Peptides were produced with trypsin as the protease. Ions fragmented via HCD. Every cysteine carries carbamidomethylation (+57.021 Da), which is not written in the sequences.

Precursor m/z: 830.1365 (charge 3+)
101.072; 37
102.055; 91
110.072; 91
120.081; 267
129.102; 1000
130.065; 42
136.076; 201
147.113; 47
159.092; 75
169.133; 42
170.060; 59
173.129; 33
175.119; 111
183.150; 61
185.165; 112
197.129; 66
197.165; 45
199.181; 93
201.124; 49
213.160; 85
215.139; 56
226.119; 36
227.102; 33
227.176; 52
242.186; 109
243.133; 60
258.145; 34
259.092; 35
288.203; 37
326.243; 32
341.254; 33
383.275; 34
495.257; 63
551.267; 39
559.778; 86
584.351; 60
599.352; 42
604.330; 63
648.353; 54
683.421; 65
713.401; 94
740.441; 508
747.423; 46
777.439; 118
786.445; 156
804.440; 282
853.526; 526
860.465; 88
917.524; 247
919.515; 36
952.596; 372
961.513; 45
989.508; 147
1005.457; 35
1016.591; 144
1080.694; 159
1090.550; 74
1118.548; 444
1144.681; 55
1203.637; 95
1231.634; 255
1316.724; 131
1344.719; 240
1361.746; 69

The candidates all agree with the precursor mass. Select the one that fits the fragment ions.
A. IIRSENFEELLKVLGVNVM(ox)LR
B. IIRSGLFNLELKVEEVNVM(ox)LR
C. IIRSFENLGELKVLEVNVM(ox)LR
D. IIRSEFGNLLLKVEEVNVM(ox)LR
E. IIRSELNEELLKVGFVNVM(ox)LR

A, peptide IIRSENFEELLKVLGVNVM(ox)LR. Totals of matched b and y ions: 20 for A, 6 for B, 7 for C, 7 for D and 7 for E.

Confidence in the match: 99%
Fragment assignments:
853.526,y8-CH4SO
740.441,y7-CH4SO
1118.548,b9
952.596,y9-CH4SO
804.440,y7
120.081,F immonium
1231.634,b10
917.524,y8
1344.719,b11
1080.694,y10-CH4SO
786.445,b13++
989.508,b8
1016.591,y9
1316.724,a11
777.439,b13-H2O++
175.119,y1
1203.637,a10
713.401,b6
199.181,a2
102.055,E immonium
860.465,b7
559.778,b9++
1090.550,a9
683.421,y6-CH4SO
495.257,b8++
584.351,y5-CH4SO
1144.681,y10
648.353,y5
227.176,b2
747.423,y6
961.513,a8
599.352,b5
551.267,b9-NH3++
288.203,y2
383.275,b3
341.254,LKV internal